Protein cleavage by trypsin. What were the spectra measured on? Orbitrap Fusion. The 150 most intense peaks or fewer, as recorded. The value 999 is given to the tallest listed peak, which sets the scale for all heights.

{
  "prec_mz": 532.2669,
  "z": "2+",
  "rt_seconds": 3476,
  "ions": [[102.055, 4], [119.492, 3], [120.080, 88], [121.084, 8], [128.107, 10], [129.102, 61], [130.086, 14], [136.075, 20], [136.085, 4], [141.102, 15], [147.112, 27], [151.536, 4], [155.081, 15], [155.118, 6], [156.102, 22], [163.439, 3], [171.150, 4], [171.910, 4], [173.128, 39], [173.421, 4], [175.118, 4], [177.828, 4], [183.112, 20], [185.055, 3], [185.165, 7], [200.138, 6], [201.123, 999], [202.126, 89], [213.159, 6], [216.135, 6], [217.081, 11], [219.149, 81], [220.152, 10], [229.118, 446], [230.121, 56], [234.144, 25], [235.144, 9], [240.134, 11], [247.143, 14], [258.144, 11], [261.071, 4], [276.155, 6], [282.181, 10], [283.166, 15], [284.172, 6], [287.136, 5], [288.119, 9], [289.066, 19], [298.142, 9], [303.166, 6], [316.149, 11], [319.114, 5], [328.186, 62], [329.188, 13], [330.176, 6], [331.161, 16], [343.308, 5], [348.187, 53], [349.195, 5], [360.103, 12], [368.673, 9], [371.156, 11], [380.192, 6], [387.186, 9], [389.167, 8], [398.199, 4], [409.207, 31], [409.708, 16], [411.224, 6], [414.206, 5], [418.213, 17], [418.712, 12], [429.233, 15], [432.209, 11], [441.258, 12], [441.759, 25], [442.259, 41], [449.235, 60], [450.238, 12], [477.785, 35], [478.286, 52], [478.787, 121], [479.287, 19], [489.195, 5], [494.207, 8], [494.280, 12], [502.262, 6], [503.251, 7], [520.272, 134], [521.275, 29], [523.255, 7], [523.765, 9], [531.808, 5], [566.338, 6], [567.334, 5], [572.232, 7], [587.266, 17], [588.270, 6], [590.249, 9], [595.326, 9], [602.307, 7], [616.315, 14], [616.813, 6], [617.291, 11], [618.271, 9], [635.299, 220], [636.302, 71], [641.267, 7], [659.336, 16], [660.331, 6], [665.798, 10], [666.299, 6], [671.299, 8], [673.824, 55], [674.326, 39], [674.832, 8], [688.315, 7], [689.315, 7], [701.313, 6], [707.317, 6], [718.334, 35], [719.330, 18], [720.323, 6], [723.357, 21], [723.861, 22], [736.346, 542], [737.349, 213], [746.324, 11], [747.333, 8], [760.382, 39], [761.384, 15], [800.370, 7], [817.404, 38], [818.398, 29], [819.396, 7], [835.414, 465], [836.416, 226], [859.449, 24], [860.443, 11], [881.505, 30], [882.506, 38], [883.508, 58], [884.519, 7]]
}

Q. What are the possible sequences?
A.
1. DIVTDATNSK [firm, 99%]

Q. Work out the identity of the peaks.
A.
m/z 129.10: y1-H2O
m/z 130.09: y1-NH3
m/z 147.11: y1
m/z 185.17: IV-CO internal
m/z 201.12: a2
m/z 202.13: a2 13C
m/z 213.16: IV internal
m/z 216.14: y2-H2O
m/z 217.08: TD internal
m/z 229.12: b2
m/z 230.12: b2 13C
m/z 234.14: y2
m/z 287.14: ATN internal
m/z 288.12: TDA internal
m/z 298.14: VTD-H2O internal
m/z 316.15: VTD internal
m/z 328.19: b3
m/z 329.19: b3 13C
m/z 330.18: y3-H2O
m/z 331.16: y3-NH3
m/z 348.19: y3
m/z 368.67: y7^2
m/z 387.19: VTDA internal
m/z 389.17: TDAT internal
m/z 409.21: y8-H2O^2
m/z 409.71: y8-H2O^2 13C
m/z 411.22: b4-H2O
m/z 418.21: y8^2
m/z 418.71: y8^2 13C
m/z 429.23: b4
m/z 432.21: y4-NH3
m/z 449.24: y4
m/z 450.24: y4 13C
m/z 502.26: y5-H2O
m/z 520.27: y5
m/z 521.28: y5 13C
m/z 617.29: y6-H2O
m/z 618.27: y6-NH3
m/z 635.30: y6
m/z 636.30: y6 13C
m/z 718.33: y7-H2O
m/z 736.35: y7
m/z 737.35: y7 13C
m/z 817.40: y8-H2O
m/z 835.41: y8
m/z 836.42: y8 13C

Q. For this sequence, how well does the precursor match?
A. Error -0.1 ppm vs. calculated m/z 532.2669.

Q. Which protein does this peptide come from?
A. Large ribosomal subunit protein bL35 (rpmI, A0A3E2V740, Enterocloster citroniae), residues 47 to 56.